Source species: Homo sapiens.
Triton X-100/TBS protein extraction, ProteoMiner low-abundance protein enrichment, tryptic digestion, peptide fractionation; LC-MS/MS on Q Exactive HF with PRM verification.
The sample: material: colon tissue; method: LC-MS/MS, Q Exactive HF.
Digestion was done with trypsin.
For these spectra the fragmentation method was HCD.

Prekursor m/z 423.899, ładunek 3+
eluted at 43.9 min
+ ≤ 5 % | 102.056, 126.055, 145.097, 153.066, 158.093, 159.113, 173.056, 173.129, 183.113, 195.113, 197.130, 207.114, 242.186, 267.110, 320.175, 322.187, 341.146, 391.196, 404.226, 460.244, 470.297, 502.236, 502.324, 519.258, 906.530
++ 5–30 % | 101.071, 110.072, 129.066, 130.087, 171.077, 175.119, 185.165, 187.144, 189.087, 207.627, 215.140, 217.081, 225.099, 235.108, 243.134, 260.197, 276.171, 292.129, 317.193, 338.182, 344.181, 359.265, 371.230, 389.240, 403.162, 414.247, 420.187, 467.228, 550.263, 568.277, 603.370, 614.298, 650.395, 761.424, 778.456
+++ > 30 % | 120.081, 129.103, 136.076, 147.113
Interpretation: TDFKQYQVLK
Chance of being right: 0.99
Modified residues: none | Calculated mass: 1268.6765 Da | Explained intensity: 55% | Bonds covered: 7 of 9 | Source protein: Pre-mRNA-processing-splicing factor 8 (PRPF8, Q6P2Q9) | Taxon: Homo sapiens | Observed mass: 1268.675 Da | Residues the ladder does not order: T1-D2, Y6-Q7
Identified fragments: y1 = 147.113, y2 = 260.197, y3 = 359.265, y5 = 650.395, y6 = 778.456, y7 = 906.530, b2 = 217.081, y1-H2O = 129.103, y1-NH3 = 130.087, y2-H2O = 242.186, y4-NH3 = 470.297, y6-NH3 = 761.424, a2 = 189.087, DFK internal = 391.196, QYQ internal = 420.187, DFKQ internal = 519.258, Q immonium = 101.071, F immonium = 120.081, Y immonium = 136.076